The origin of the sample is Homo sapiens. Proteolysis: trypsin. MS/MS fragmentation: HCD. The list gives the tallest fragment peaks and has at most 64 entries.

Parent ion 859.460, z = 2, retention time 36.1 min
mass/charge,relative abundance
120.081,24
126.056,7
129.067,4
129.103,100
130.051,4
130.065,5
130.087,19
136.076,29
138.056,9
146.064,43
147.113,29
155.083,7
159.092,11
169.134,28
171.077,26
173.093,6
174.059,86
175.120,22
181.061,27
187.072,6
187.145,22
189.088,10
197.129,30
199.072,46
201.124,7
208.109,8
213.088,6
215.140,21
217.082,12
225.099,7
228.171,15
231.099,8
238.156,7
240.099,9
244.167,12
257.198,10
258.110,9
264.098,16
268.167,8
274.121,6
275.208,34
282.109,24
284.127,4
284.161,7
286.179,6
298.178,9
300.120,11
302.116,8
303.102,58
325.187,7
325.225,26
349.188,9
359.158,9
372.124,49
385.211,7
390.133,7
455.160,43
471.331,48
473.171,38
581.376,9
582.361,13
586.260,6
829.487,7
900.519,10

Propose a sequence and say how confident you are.
* (+42.01)-MESTLTLATEQPVKK (0.99)

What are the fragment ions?
y1-H2O = 129.10, y1-NH3 = 130.09, a1 = 146.06, y1 = 147.11, b1 = 174.06, y2-H2O = 257.20, int(TLA-H2O) = 268.17, y2 = 275.21, int(TLA) = 286.18, b2 = 303.10, int(QPV) = 325.19, int(PVK) = 325.23, int(TEQ) = 359.16, b3-H2O = 372.12, b3 = 390.13, y4 = 471.33, b4-H2O = 473.17, y5-NH3 = 582.36, b5-H2O = 586.26, y7 = 829.49, y8 = 900.52

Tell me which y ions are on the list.
y1, y2, y4, y7 and y8.